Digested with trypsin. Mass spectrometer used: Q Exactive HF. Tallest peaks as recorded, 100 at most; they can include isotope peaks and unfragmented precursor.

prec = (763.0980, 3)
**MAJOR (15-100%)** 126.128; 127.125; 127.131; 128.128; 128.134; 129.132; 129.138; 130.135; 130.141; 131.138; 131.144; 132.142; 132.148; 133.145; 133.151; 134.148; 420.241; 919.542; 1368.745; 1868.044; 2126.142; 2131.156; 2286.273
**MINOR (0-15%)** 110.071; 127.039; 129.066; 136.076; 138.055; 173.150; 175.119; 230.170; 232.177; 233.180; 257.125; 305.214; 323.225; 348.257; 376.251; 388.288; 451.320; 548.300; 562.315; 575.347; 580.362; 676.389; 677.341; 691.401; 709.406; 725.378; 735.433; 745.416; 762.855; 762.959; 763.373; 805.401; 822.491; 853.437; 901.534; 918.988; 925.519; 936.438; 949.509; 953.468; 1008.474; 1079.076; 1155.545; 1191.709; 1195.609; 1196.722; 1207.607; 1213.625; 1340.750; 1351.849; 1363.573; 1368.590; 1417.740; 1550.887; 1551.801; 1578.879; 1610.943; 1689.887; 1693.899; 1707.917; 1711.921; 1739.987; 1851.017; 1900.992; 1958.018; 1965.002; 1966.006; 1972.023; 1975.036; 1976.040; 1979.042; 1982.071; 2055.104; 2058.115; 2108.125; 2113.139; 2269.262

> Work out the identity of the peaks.
451.320 y1 | 580.362 y2 | 709.406 y3 | 822.491 y4 | 919.542 y5 | 1351.849 y6 | 1610.943 y8 | 1739.987 y9 | 1868.044 y10 | 420.241 b1 | 548.300 b2 | 677.341 b3 | 805.401 b4 | 936.438 b5 | 1368.745 b6 | 1578.879 b8 | 1707.917 b9 | 918.988 b10^2+ | 691.401 y3-18 | 901.534 y5-18 | 1851.017 y10-17 | 925.519 y10-18^2+ | 1340.750 a6 | 1550.887 a8 | 305.214 intact tag | 126.128 reporter ion | 127.125 reporter ion | 127.131 reporter ion | 128.128 reporter ion | 128.134 reporter ion | 129.132 reporter ion | 129.138 reporter ion | 130.135 reporter ion | 130.141 reporter ion | 131.138 reporter ion | 131.144 reporter ion | 132.142 reporter ion | 132.148 reporter ion | 133.145 reporter ion | 133.151 reporter ion | 134.148 reporter ion

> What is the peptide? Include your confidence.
{"(tmtpro)-N(deam)QEQMK(tmtpro)PLEEK(tmtpro)": "99%"}

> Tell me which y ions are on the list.
y1, y2, y3, y4, y5, y6, y8, y9 and y10.

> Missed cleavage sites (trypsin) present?
None were missed.